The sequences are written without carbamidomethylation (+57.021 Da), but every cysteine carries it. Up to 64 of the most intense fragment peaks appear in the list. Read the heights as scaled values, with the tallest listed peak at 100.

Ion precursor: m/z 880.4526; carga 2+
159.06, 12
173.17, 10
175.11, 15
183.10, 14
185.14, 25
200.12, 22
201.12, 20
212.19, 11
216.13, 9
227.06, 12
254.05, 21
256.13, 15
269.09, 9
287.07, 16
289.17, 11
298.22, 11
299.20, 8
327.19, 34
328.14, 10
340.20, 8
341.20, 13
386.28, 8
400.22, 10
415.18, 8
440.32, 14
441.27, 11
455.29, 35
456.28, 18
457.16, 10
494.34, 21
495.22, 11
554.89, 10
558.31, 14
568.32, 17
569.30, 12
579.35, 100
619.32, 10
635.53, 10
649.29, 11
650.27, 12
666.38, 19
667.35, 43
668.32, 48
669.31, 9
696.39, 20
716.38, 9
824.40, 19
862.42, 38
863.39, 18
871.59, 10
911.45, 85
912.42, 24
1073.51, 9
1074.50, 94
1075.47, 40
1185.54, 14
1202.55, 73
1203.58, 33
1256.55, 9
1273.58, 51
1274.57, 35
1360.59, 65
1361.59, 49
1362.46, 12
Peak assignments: 173.17 -> a2, 183.10 -> b2-H2O, 185.14 -> y1, 201.12 -> b2, 254.05 -> b3-H2O, 256.13 -> y2, 327.19 -> y3, 400.22 -> b4, 455.29 -> y4, 558.31 -> b6, 568.32 -> y5, 668.32 -> b7-H2O, 696.39 -> y6, 824.40 -> y7, 871.59 -> precursor-H2O^2, 911.45 -> y8, 912.42 -> y8 13C, 1074.50 -> y9, 1075.47 -> y9 13C, 1185.54 -> y10-NH3, 1202.55 -> y10, 1203.58 -> y10 13C, 1256.55 -> y11-NH3, 1273.58 -> y11, 1274.57 -> y11 13C, 1360.59 -> y12, 1361.59 -> y12 13C
Interpretation: LSAQSAQYSQQLQAAR(+10)
Assignment confidence: 0.99
Calculated mass: 1758.8888 Da
Error: +1.0 ppm
Explained intensity: 60%
Bond coverage: 13 of 15
From protein: F-BAR and double SH3 domains protein 1 (FCHSD1, Q86WN1)
Organism: Homo sapiens
Observed mass: 1758.891 Da
Order not shown by the fragments: L1-S2, A3-Q4

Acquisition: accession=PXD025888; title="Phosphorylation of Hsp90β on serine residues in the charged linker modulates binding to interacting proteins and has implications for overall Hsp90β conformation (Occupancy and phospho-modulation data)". The sample comes from Homo sapiens. Hsp90β immunopurified, SDS-PAGE, trypsin/LysC digestion, SILAC heavy reference mixed 1:1; or miST digestion with TiO2 phosphopeptide enrichment. Orbitrap Fusion, nanoLC C18, PRM or DDA. The instrument was Orbitrap Fusion. Expect fragment mass errors of up to 0.5 m/z.